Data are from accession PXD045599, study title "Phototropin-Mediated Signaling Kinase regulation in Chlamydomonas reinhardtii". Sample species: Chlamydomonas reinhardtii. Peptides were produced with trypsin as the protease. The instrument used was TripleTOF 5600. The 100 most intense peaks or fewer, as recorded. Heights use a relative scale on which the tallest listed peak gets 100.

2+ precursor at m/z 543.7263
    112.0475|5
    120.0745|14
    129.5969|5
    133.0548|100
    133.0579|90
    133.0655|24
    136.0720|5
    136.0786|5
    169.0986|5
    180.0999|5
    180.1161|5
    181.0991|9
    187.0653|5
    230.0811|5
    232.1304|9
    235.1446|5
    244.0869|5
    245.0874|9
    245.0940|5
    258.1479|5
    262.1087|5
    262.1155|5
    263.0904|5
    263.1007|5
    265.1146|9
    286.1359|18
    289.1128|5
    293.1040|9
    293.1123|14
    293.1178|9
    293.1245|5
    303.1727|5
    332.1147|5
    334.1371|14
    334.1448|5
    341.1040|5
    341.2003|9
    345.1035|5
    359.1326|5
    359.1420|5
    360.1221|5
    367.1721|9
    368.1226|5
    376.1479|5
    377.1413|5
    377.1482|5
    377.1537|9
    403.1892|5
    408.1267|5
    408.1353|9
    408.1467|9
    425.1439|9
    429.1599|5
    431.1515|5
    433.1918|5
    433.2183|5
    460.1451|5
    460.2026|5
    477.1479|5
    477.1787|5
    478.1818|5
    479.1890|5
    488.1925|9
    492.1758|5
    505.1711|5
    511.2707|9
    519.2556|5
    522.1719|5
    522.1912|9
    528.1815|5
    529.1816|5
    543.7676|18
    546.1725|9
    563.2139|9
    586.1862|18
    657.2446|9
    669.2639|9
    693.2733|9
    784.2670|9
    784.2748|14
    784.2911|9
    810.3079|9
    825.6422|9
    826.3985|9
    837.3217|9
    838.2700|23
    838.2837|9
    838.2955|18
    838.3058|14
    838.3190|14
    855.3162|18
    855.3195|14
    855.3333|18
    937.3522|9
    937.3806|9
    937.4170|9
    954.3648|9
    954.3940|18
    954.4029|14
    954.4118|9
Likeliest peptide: YEDNFDAVN, almost certain
Monoisotopic mass: 1085.4302 Da | Error: +7.2 ppm | Share of listed intensity explained: 17% | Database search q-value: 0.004 | Protein: Oxygen-evolving enhancer protein 2, chloroplastic (PSBP, P11471) | Protein positions: 106-114 | Taxon: Chlamydomonas reinhardtii | Order taken from the database: Y1-E2
Fragment ions: Y immonium (136.0786); y2 (232.1304); a2 (265.1146); y3-NH3 (286.1359); b2 (293.1123); y3 (303.1727); b3 (408.1353); b4 (522.1912); b5 (669.2639); b6 (784.2748); b7-H2O (837.3217); b7-NH3 (838.2837); b7 (855.3162); b8-NH3 (937.3522); b8 (954.3940)